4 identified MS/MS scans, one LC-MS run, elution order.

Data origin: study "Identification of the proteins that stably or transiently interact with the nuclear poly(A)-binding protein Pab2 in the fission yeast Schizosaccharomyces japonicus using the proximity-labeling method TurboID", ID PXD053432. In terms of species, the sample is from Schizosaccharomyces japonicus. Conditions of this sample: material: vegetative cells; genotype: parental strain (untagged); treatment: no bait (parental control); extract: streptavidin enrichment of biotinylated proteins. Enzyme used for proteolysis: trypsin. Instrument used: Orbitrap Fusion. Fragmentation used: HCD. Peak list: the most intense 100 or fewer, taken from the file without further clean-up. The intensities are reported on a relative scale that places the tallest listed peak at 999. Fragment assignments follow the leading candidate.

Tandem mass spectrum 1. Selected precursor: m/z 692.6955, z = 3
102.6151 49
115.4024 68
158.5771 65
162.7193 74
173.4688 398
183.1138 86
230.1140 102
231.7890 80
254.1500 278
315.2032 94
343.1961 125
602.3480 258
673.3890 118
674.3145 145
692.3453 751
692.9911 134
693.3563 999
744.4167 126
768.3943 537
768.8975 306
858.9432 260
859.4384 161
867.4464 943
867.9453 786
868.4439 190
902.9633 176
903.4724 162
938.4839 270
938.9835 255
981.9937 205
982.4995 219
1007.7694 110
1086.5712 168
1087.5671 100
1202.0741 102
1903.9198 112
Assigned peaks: {"867.4464": "y18(2+)", "867.9453": "y18(2+) M+1", "768.3943": "y16(2+)", "768.8975": "y16(2+) M+1", "254.1500": "b3-18", "938.4839": "y20(2+)", "858.9432": "y18-17(2+)", "602.3480": "y6", "938.9835": "y20(2+) M+1", "982.4995": "y21(2+) M+1", "981.9937": "y21(2+)", "868.4439": "y18(2+) M+2", "902.9633": "y19(2+)", "1086.5712": "y12", "903.4724": "y19(2+) M+1", "859.4384": "y18-17(2+) M+1", "744.4167": "y8", "343.1961": "b4", "673.3890": "y7", "230.1140": "int(SAA)", "1087.5671": "y12 M+1", "315.2032": "a4", "183.1138": "b2-18"}
Top candidate: LSAAPTPHNTPSGTAAPISSAK
Conf.: fairly confident, 90%
Could also be: none
Modifications: none; Residues the ladder does not order: P5-T6, P7-T10, P11-T14, P17-K22

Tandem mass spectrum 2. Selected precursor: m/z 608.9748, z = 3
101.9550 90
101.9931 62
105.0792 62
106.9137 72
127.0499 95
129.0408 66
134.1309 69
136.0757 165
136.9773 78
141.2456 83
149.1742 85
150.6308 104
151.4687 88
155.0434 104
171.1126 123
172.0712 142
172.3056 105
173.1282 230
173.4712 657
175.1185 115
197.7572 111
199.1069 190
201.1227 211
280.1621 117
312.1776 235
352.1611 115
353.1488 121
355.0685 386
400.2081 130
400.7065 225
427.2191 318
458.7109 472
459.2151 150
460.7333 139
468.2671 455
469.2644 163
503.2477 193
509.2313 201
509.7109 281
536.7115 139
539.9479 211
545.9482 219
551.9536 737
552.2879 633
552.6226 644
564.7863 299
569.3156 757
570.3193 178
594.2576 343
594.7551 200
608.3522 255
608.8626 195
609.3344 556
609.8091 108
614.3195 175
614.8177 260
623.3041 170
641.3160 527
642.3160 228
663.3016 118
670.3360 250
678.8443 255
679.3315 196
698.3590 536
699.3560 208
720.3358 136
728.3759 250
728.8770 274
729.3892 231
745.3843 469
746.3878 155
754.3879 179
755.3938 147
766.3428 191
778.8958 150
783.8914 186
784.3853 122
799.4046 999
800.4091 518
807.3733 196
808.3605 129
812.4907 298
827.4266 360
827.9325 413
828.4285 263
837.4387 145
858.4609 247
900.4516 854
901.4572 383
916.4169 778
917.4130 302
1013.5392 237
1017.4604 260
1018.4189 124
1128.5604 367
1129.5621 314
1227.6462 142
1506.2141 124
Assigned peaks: {"799.4046": "y7", "900.4516": "y8", "569.3156": "y5", "551.9536": "y15(3+)", "552.6226": "y15(3+) M+2", "552.2879": "y15(3+) M+1", "698.3590": "y6", "641.3160": "int(PTVEVD)", "800.4091": "y7 M+1", "468.2671": "y4", "827.9325": "y15(2+) M+1", "901.4572": "y8 M+1", "1128.5604": "y10", "827.4266": "y15(2+)", "427.2191": "int(PTVE)", "1129.5621": "y10 M+1", "564.7863": "y10(2+)", "728.8770": "y13(2+) M+1", "828.4285": "y15(2+) M+2", "614.8177": "y11(2+) M+1", "678.8443": "y12(2+)", "728.3759": "y13(2+)", "670.3360": "y12-17(2+)", "1013.5392": "y9", "312.1776": "y2", "642.3160": "int(PTVEVD) M+1", "699.3560": "y6 M+1", "570.3193": "y5 M+1", "614.3195": "y11(2+)", "778.8958": "y14(2+)", "172.0712": "b2", "1227.6462": "y11", "400.2081": "y7(2+)", "353.1488": "b4-17", "352.1611": "b4-18", "175.1185": "y1", "155.0434": "b2-17"}
Top candidate: GNPTVEVDLTTETGVHR
Conf.: confident, 99%
Could also be: none
Modifications: none; Residues the ladder does not order: G1-N2, G14-V15

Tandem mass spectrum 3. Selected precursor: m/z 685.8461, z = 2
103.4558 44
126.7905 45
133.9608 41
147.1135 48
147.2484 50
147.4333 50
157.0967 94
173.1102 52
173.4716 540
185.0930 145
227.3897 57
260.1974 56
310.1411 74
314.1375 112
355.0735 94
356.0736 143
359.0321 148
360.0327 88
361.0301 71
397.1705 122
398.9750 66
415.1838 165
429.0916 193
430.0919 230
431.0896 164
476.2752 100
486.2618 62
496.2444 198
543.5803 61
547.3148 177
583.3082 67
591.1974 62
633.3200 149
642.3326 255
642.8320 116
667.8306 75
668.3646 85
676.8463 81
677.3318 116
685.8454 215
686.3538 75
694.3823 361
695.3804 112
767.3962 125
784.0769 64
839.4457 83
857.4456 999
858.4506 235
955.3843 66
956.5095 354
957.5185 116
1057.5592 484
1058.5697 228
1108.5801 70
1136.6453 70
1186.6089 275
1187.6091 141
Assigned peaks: {"857.4456": "y7", "1057.5592": "y9", "694.3823": "y6", "956.5095": "y8", "1186.6089": "y10", "642.3326": "y11(2+)", "858.4506": "y7 M+1", "1058.5697": "y9 M+1", "685.8454": "precursor(2+)", "496.2444": "b5-18", "547.3148": "y5", "415.1838": "b4", "633.3200": "y11-18(2+)", "185.0930": "b2", "1187.6091": "y10 M+1", "397.1705": "b4-18", "957.5185": "y8 M+1", "677.3318": "precursor-17(2+)", "642.8320": "y11(2+) M+1", "314.1375": "b3", "695.3804": "y6 M+1", "476.2752": "y4", "157.0967": "a2", "839.4457": "y7-18", "676.8463": "precursor-18(2+)", "260.1974": "y2", "147.1135": "y1"}
Top candidate: SPETVYFASELK
Conf.: confident, 99%
Could also be: none
Modifications: none; Residues the ladder does not order: S9-E10

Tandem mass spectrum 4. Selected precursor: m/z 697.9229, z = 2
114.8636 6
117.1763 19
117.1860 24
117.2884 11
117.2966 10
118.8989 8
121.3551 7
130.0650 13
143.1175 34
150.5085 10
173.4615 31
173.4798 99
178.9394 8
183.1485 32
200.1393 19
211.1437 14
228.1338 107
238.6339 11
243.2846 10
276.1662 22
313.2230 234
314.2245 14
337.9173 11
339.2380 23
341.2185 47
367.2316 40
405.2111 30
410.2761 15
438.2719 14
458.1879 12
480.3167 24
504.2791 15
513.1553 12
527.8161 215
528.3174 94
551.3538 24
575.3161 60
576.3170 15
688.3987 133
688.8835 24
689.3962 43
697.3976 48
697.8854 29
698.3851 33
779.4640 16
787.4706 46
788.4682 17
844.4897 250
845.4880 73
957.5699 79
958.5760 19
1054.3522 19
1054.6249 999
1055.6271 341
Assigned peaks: {"1054.6249": "y10", "1055.6271": "y10 M+1", "844.4897": "y8", "313.2230": "a4", "527.8161": "y10(2+)", "688.3987": "y6", "228.1338": "b3", "528.3174": "y10(2+) M+1", "957.5699": "y9", "845.4880": "y8 M+1", "575.3161": "y5", "341.2185": "b4", "787.4706": "y7", "689.3962": "y6 M+1", "367.2316": "int(PLGV)", "143.1175": "a2", "183.1485": "int(IP-28)", "405.2111": "y3", "480.3167": "int(PLGVI)", "551.3538": "b6", "276.1662": "y2", "958.5760": "y9 M+1", "200.1393": "a3", "788.4682": "y7 M+1", "410.2761": "a5", "576.3170": "y5 M+1", "504.2791": "y4", "314.2245": "a4 M+1", "438.2719": "b5", "211.1437": "int(IP)"}
Top candidate: LGGIPLGVIAVETR
Conf.: confident, 99%
Could also be: none
Modifications: none; Residues the ladder does not order: L1-G3, T13-R14